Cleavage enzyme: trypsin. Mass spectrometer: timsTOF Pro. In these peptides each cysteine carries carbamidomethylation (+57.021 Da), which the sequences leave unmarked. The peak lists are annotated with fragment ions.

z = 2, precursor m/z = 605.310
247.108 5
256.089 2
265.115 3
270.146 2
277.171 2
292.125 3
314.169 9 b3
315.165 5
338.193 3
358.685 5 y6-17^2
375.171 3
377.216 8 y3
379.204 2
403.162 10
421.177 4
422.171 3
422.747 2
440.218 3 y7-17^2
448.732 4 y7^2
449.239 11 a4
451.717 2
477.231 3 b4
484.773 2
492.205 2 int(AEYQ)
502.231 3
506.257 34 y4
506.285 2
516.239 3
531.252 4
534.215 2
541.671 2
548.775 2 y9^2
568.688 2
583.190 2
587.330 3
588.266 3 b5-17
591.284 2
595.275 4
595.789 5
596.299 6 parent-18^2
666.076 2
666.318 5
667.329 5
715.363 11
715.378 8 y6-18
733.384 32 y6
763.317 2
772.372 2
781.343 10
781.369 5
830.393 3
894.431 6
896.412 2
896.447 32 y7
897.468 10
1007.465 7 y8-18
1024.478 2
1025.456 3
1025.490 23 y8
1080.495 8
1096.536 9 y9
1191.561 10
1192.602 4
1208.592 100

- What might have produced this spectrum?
  LAEYQVETTR (prob. 0.99)

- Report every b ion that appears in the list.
  b3 and b4.

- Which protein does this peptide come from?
  Ribosomal protein L11 methyltransferase (CCNA_03536, A0A0H3CDC4), residues 194 to 203.

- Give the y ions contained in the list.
  y3, y4, y6, y7, y8 and y9.